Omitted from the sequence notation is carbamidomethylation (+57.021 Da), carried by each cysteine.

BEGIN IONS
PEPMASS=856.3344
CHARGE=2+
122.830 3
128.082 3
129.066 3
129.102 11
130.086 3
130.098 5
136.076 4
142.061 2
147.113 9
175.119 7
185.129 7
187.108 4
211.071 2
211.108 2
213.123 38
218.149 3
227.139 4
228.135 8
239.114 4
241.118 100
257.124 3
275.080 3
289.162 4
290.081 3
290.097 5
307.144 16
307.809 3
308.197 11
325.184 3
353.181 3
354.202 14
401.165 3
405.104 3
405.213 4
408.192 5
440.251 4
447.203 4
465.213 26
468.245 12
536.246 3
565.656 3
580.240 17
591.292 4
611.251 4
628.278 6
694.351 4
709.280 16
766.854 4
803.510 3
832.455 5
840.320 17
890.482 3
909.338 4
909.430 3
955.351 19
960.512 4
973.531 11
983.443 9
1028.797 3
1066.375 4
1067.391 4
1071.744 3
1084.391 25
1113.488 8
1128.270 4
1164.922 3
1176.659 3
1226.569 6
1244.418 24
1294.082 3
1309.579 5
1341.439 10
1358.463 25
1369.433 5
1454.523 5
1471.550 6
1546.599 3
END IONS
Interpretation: [+26.0157]-VDINCEDMEDGTCK (0.85)
Error: +0.4 ppm | Matched intensity: 68% | Backbone bonds with an ion: 12 of 13 | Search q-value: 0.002 | Observed mass: 1710.654 Da
Interpreted peaks: 241.118: b2 | 213.123: a2 | 465.213: y4 | 1358.463: y11 | 1084.391: y9 | 1244.418: y10 | 955.351: y8 | 580.240: y5 | 840.320: y7 | 307.144: y2 | 709.280: y6 | 354.202: b3 | 468.245: b4 | 129.102: y1-18 | 1341.439: y11-17 | 147.113: y1 | 228.135: int(IN) | 1471.550: y12 | 628.278: b5 | 408.192: y3 | 1454.523: y12-17 | 447.203: y4-18 | 1066.375: y9-18 | 611.251: b5-17 | 440.251: a4 | 290.081: int(CE) | 275.080: int(NC) | 405.104: int(CED) | 130.086: y1-17

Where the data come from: Species in the dataset: Homo sapiens and Mus musculus. Recorded for this sample: strain: C2 myotubes; material: myotube lysate pull-down eluate (gel band). Proteolysis was carried out with trypsin. MS/MS acquired on Q Exactive. Where isotope peaks gave a fragment's charge, it was converted to its singly charged m/z.